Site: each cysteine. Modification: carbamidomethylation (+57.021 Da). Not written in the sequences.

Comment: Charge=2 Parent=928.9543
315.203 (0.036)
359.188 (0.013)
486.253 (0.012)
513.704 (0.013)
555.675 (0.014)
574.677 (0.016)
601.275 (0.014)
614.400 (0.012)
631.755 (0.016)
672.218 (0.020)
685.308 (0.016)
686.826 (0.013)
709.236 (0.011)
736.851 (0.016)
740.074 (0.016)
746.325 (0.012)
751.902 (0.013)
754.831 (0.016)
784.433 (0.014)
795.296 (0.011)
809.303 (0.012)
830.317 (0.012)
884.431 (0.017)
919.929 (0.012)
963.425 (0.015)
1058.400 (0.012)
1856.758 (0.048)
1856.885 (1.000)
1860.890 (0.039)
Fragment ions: 315.203 y3 | 486.253 b5 | 601.275 b6 | 919.929 precursor-H2O 2+ | 1856.885 precursor
Peptide: GTEVVDTDEQPGKADPAK
Match confidence: uncertain
Precursor neutral mass: 1855.894 Da

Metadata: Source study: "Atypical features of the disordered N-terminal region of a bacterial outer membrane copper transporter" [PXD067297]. Species sampled: Caulobacter vibrioides NA1000. Conditions of this sample: strain: NA1000; medium: PYE. Enzyme used for proteolysis: trypsin. What were the spectra measured on? timsTOF Pro.